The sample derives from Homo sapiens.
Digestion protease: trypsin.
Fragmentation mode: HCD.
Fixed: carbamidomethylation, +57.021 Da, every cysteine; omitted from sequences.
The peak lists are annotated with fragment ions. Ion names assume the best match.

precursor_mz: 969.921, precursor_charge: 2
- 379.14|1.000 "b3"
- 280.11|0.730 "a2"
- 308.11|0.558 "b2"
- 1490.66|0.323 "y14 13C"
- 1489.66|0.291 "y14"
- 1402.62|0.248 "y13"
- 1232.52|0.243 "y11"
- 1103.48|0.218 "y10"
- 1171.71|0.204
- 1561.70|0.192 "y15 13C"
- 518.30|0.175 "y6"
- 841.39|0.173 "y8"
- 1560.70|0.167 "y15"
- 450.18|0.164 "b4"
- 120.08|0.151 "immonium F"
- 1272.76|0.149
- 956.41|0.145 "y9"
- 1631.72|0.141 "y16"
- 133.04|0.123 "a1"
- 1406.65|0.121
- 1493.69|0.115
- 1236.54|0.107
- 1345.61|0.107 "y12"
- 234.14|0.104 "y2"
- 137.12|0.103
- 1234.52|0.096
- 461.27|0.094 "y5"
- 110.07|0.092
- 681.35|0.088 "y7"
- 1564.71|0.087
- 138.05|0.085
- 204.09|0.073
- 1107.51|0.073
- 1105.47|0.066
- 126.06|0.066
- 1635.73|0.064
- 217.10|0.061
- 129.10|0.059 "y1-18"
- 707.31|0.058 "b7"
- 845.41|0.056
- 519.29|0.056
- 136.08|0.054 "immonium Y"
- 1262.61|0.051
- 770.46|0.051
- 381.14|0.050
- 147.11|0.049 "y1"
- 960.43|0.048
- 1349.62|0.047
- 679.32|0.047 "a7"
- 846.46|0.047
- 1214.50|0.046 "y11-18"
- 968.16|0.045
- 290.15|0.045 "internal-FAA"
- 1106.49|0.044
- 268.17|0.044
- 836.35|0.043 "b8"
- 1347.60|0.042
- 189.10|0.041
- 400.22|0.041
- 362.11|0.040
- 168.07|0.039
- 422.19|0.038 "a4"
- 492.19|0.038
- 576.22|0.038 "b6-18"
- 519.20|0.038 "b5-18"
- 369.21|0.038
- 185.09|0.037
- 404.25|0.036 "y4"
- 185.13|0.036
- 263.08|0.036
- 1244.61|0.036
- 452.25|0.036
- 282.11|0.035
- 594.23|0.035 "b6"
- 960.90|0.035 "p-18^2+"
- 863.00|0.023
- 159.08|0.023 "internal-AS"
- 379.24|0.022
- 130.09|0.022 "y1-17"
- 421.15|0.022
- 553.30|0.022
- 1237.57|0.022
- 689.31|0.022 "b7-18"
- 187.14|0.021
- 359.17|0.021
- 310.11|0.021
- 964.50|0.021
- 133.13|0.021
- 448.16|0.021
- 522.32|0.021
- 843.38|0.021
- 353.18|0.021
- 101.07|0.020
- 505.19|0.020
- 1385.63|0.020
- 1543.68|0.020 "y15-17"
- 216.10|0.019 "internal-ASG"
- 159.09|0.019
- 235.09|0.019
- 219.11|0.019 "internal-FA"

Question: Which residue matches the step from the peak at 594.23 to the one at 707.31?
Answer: With a residue mass of 113.08, leucine or isoleucine (L/I) matches the gap of 113.08.

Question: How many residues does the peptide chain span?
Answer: A total of 18 residues.

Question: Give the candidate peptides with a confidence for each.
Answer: CFAASGLEFDCYGGGLSK (confident, 99%)

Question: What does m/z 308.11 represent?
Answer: m/z 308.11 is labelled b2, which refers to the first 2 residues (CF), charge 1+.

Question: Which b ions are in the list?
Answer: b2, b3, b4, b6, b7 and b8.

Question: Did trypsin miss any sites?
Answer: None were missed.

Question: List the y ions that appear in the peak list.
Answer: y1, y2, y4, y5, y6, y7, y8, y9, y10, y11, y12, y13, y14, y15 and y16.